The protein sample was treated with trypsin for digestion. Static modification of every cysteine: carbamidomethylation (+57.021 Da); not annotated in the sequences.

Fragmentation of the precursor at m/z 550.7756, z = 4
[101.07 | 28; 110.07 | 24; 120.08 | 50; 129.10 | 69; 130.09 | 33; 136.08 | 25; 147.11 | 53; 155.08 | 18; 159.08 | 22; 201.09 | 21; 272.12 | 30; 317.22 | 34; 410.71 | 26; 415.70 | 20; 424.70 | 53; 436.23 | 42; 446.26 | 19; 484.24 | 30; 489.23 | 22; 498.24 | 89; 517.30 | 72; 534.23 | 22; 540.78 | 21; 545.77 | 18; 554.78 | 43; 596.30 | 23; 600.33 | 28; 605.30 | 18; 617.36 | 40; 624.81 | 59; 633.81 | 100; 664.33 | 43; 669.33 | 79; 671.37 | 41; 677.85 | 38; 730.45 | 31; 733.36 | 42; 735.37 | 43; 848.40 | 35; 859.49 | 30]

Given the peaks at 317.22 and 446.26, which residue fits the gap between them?
Gap of 129.04 observed, consistent with residue mass 129.04 for glutamate (E).

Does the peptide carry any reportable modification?
Yes, it has oxidation on M15.

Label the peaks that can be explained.
y1 +K 147.11, y3 +AV 317.22, y4 +E 446.26, y5 +A 517.30, y6 +M(+15.99) 664.33, y7 +A 735.37, b2 +EA 201.09, b7 848.40, b7++ 424.70, b8++ +F 498.24, b9++ +I 554.78, b10++ +T 605.30, b11++ +G 633.81, b12++ +A 669.33, b13++ +Q 733.36, y1-H2O 129.10, y1-NH3 130.09, y6-CH4SO 600.33, y7-CH4SO 671.37, b4-H2O 436.23, b7-H2O++ 415.70, b8-H2O++ 489.23, b9-H2O++ 545.77, b10-H2O++ 596.30, b11-H2O++ 624.81, internal-TG 159.08, internal-AEA 272.12, immonium Q 101.07, immonium H 110.07, immonium F 120.08

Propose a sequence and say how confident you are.
1) EAPREQHFITGAQAM(+15.99)AEAVK	0.99

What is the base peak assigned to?
Peak at m/z 633.81, assigned b11++: the first 11 residues (EAPREQHFITG), charge 2+.

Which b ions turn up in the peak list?
b2, b7, b8, b9, b10, b11, b12 and b13.

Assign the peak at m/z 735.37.
You are looking at y7 at m/z 735.37, which corresponds to the last 7 residues (AMAEAVK), charge 1+.

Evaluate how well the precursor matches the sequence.
We calculate m/z 550.7758, so the error is -0.4 ppm.